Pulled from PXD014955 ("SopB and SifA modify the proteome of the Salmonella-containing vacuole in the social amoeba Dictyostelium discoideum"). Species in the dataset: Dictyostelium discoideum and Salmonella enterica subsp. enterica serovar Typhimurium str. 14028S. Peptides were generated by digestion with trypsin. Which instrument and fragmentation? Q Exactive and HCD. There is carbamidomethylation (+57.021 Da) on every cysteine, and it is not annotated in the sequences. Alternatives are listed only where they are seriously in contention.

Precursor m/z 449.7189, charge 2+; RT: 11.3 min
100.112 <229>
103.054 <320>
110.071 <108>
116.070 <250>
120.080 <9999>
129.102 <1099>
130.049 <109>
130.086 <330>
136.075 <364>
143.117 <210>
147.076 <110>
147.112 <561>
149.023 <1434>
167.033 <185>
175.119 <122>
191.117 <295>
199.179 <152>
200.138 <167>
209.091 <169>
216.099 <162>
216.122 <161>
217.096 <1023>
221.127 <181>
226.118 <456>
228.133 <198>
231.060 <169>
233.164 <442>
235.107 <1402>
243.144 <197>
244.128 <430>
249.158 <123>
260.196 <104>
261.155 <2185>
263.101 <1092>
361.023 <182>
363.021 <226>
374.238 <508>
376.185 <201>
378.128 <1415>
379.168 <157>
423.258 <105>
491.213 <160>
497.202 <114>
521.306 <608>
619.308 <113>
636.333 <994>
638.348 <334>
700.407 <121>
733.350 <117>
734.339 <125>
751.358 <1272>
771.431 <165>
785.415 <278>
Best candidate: FDDFINK
Assignment confidence: secure
Runners-up: none close
Formula: C42H59N9O13
Theoretical neutral mass: 897.4232 Da
Precursor error: +0.0 ppm
Intensity explained: 74%
Bond coverage: 6 of 6
Measured neutral mass: 897.423 Da
Residues whose order the peaks leave open: none
Peak annotations: 120.08 imm F; 129.10 y1-H2O; 130.09 y1-NH3; 147.11 y1; 200.14 internal IN-CO; 228.13 internal IN; 231.06 internal DD; 235.11 a2; 243.14 y2-H2O; 244.13 y2-NH3; 261.16 y2; 263.10 b2; 374.24 y3; 376.19 y6++; 378.13 b3; 491.21 internal DDFI; 521.31 y4; 619.31 y5-NH3; 636.33 y5; 733.35 y6-H2O; 734.34 y6-NH3; 751.36 y6